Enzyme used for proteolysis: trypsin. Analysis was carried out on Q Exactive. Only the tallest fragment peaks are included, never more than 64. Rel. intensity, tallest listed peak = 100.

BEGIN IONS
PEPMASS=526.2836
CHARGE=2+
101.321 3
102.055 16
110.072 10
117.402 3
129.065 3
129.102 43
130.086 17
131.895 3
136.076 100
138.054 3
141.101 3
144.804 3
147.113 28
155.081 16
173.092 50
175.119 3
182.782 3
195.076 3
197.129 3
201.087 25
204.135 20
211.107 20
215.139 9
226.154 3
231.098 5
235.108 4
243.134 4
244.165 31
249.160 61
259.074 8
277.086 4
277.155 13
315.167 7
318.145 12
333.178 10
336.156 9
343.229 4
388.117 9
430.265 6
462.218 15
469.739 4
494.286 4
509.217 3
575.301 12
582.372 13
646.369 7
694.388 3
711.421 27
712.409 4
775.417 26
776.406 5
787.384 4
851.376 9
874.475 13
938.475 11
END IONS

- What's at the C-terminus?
  K, that is, lysine.

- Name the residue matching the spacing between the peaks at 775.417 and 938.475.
  The residue mass of tyrosine (Y) is 163.063, which matches the gap of 163.058.

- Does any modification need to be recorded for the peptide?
  The answer is yes: oxidation on M4.

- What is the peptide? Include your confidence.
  {"LYEM[+15.9949]RPVK": 0.98}

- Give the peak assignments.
  102.06	immonium E
129.10	y1-H2O
130.09	y1-NH3
136.08	immonium Y
147.11	y1
249.16	a2
277.16	b2
343.23	y3
469.74	y7++
494.29	p-CH4SO++
582.37	y5-CH4SO
646.37	y5
775.42	y6
874.48	y7-CH4SO
938.48	y7

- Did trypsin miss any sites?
  No, none.

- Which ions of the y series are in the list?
  y1, y3, y5, y6 and y7.